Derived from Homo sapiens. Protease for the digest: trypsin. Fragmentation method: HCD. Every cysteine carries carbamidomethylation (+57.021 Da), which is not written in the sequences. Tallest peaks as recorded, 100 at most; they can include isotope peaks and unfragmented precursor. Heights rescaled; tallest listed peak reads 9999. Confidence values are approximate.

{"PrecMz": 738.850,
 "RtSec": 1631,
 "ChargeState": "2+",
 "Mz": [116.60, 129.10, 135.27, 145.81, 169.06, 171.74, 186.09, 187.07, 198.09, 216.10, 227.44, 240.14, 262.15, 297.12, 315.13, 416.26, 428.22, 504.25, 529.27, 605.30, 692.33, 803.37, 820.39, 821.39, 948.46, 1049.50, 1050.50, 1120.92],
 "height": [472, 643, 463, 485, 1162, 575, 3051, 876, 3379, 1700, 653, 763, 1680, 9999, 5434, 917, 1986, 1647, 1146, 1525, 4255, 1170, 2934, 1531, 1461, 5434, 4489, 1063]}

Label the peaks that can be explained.
| m/z | ion |
|---|---|
| 262.15 | y_2 +SR |
| 504.25 | y_4 +NQ |
| 605.30 | y_5 +T |
| 692.33 | y_6 +S |
| 820.39 | y_7 +Q |
| 948.46 | y_8 +Q |
| 1049.50 | y_9 +T |
| 187.07 | b_2 +(+42.01)-GS |
| 315.13 | b_3 +Q |
| 428.22 | b_4 +I |
| 529.27 | b_5 +T |
| 803.37 | y_7-NH3 |
| 169.06 | b_2-H2O |
| 297.12 | b_3-H2O |
| 198.09 | int(SQ-H2O) |
| 216.10 | int(SQ) |
| 821.39 | y_7 isotope |
| 1050.50 | y_9 isotope |

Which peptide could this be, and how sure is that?
(+42.01)-GSQITQQSTNQSR, 0.90